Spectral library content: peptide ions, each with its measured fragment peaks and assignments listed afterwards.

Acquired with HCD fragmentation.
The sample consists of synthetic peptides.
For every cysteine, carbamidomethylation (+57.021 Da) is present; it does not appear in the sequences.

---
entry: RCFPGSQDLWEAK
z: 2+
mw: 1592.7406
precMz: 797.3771
productMz: [102.055,112.087,120.081,126.091,129.102,129.113,130.065,130.086,132.080,136.075,147.113,155.081,155.118,157.109,159.092,170.060,173.092,175.119,187.086,200.139,201.123,216.100,218.150,244.093,268.165,272.117,272.176,288.133,299.102,300.112,300.170,316.130,317.140,329.182,331.125,344.154,347.192,353.164,387.166,408.186,419.187,429.212,436.213,447.181,457.186,464.207,465.697,467.192,468.171,474.702,485.198,517.251,531.245,533.271,546.277,546.771,601.276,618.281,624.285,632.267,646.353,677.322,687.310,688.805,705.312,743.367,756.370,761.388,765.385,779.385,788.369,788.870,805.374,833.373,850.396,851.385,859.391,876.413,931.375,948.399,994.483,1027.740,1033.485,1044.462,1061.482,1091.532,1092.549,1118.498,1130.517,1202.535,1219.563,1230.533,1247.559,1331.584,1348.614,1359.588,1376.607,1419.641,1447.645,1465.649]
rel: [0.02,0.02,0.02,0.03,0.23,0.01,0.15,0.13,0.02,0.01,0.19,0.01,0.02,0.03,0.52,0.02,0.01,0.03,0.01,0.05,0.03,0.02,0.29,0.03,0.01,0.03,0.03,0.02,0.03,0.05,0.03,0.06,0.05,0.19,0.02,0.01,0.08,0.01,0.01,0.02,0.01,0.02,0.08,0.02,0.02,0.16,0.04,0.01,0.01,0.06,0.10,0.02,0.01,0.07,0.02,0.02,0.02,0.07,0.09,0.01,0.04,0.02,0.02,0.02,0.07,0.01,0.01,0.02,0.07,0.01,0.02,0.02,0.04,0.05,0.02,0.02,0.02,0.07,0.14,1.00,0.02,0.01,0.05,0.03,0.37,0.05,0.04,0.02,0.02,0.04,0.17,0.03,0.14,0.03,0.13,0.03,0.12,0.04,0.03,0.02]
label: ["imm E","imm R-NH3","imm F",null,"y1-H2O","a1",null,"y1-NH3",null,null,"y1","internal PG",null,null,"imm W",null,null,null,null,"y2-H2O","y2-NH3",null,"y2","internal QD",null,null,"internal LW-CO","internal WE-CO",null,"b2-NH3","internal LW","internal WE","b2","y3-H2O","internal SQD","b6-H2O++","y3","b6++","internal WEA","b7-H2O++",null,"internal LWE","a3","b3-NH3",null,"b3","b8-H2O++",null,null,"b8++","internal PGSQD","y9++","b9++","y4",null,null,null,"b5","b10++",null,"y5","a6",null,"b11++","b6","y6-H2O",null,"y6",null,null,"prec-H2O++","prec-NH3++","a7","b7",null,null,null,null,"b8-NH3","b8",null,null,"y9","b9-NH3","b9",null,null,null,null,null,"a10","b10-NH3","b10",null,"a11","b11-NH3","b11","y12-H2O","b12",null]
Assignment confidence: secure